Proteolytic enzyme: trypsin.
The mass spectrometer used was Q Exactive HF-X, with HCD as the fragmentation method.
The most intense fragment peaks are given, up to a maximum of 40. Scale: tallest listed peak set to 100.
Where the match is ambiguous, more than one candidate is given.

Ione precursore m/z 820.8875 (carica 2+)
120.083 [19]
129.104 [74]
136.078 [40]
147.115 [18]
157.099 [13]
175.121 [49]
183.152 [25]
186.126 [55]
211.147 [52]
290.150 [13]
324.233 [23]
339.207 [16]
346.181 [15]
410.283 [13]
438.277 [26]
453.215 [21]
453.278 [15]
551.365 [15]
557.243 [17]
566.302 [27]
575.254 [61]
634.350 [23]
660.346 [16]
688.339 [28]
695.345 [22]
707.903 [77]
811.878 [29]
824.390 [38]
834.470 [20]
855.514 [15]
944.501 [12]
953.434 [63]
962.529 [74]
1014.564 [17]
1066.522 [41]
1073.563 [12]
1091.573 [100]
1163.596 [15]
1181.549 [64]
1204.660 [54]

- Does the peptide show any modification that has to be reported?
  Yes. Modification entry: cyclisation to pyroglutamate on the N-terminus.

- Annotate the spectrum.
  y9 1181.549 | y7 953.434 | b5 575.254 | y1 175.121 | y8 1066.522 | imm Y 136.078 | y6 824.390 | precursor-H2O 2+ 811.878 | b6 688.339 | y4 566.302 | y5 695.345 | y3 453.215 | b5-H2O 557.243 | a6 660.346 | y2 290.150

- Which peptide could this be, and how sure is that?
  (-17.03)-QYGKDIEEELYDR (confidence 99%)
Probably co-isolated: VGAPLIEGATVTGTVEK (2+, m/z 821.47): y1 147.115 | b2 157.099 | b5 438.277 | b6 551.365 | y6 634.350 | y8 834.470 | y10 962.529 | y11 1091.573 | y12 1204.660